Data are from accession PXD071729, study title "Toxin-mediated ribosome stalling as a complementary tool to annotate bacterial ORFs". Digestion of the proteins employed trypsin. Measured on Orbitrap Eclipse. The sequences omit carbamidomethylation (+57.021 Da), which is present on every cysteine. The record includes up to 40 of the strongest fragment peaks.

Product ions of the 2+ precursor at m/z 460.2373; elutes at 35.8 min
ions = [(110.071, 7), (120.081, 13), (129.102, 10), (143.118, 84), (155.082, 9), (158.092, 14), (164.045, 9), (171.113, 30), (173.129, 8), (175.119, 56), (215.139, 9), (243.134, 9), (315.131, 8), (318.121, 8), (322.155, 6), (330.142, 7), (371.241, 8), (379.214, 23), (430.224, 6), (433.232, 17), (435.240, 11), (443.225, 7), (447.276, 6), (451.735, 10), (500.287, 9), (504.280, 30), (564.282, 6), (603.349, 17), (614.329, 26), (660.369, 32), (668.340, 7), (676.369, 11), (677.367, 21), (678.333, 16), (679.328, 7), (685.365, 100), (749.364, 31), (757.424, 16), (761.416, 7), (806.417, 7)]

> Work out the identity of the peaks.
y1 +R	175.119
y2 +M[Oxidation]	322.155
y3 +L	435.240
y4 +E	564.282
y5 +N	678.333
y6 +A	749.364
b2 +AV	171.113
y1-NH3	158.092
y3-CH4SO	371.241
y4-CH4SO	500.287
y5-CH4SO	614.329
y6-CH4SO	685.365
a2	143.118
internal ANE	315.131

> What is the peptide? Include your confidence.
AVANELM[Oxidation]R (prob. 99%)